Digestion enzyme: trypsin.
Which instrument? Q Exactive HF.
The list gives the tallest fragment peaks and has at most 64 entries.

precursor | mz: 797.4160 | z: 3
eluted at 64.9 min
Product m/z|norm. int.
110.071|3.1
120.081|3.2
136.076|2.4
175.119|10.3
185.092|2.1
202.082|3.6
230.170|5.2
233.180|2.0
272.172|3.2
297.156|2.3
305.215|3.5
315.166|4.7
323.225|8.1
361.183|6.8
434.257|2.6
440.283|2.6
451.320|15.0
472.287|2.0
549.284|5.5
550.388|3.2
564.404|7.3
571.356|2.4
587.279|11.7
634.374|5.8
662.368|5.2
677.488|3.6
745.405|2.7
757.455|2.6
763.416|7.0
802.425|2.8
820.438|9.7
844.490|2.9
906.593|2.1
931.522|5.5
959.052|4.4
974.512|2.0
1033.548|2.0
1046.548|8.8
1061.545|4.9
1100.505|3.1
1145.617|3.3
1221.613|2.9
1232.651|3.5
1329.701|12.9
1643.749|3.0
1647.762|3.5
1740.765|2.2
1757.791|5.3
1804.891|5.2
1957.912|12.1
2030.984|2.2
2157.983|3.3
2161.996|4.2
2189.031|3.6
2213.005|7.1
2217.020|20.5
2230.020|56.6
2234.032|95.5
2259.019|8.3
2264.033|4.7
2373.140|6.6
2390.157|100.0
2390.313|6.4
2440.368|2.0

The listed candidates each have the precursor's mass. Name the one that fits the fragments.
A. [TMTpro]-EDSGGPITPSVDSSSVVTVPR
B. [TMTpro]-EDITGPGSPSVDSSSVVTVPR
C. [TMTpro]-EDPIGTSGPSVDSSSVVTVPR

B

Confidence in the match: 99%
Ion assignments: 1329.70: y13, 175.12: y1, 820.44: b5, 1046.55: y10, 763.42: b4, 634.37: a3, 931.52: y9, 549.28: b2, 662.37: b3, 1061.55: b8, 305.22: tag ion, 1232.65: y12, 1145.62: y11, 272.17: y2, 844.49: y8, 802.43: b5-H2O, 745.41: b4-H2O, 434.26: b1, 757.46: y7, 571.36: y5, 974.51: b7, 1033.55: a8, 472.29: y4